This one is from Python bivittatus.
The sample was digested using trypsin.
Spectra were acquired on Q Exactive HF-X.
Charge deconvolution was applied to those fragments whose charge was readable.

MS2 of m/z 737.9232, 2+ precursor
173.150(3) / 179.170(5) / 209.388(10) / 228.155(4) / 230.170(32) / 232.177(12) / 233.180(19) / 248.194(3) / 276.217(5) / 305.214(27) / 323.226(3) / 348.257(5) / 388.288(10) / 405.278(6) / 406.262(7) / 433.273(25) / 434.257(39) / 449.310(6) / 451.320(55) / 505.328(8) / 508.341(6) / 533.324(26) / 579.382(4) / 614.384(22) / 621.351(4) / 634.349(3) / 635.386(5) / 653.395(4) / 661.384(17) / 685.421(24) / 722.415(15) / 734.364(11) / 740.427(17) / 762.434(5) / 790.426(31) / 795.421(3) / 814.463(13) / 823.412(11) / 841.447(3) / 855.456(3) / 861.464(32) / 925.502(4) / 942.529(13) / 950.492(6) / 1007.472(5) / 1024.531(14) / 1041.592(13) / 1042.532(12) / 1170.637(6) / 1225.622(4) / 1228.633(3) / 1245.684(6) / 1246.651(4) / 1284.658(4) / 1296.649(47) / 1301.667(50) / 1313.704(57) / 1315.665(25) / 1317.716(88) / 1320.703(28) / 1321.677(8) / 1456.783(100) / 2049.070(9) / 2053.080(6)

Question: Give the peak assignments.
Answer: 451.320 y(1) +K(+304.21) | 614.384 y(2) +Y | 685.421 y(3) +A | 814.463 y(4) +E | 942.529 y(5) +Q | 1041.592 y(6) +V | 434.257 b(1) +(+304.21)-E | 533.324 b(2) +V | 661.384 b(3) +Q | 790.426 b(4) +E | 861.464 b(5) +A | 1024.531 b(6) +Y | 925.502 y(5)-17 | 406.262 a(1) | 505.328 a(2) | 762.434 a(4) | 305.214 whole tag

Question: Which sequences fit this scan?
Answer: (+304.21)-EVQEAYK(+304.21)
Posterior probability: 0.99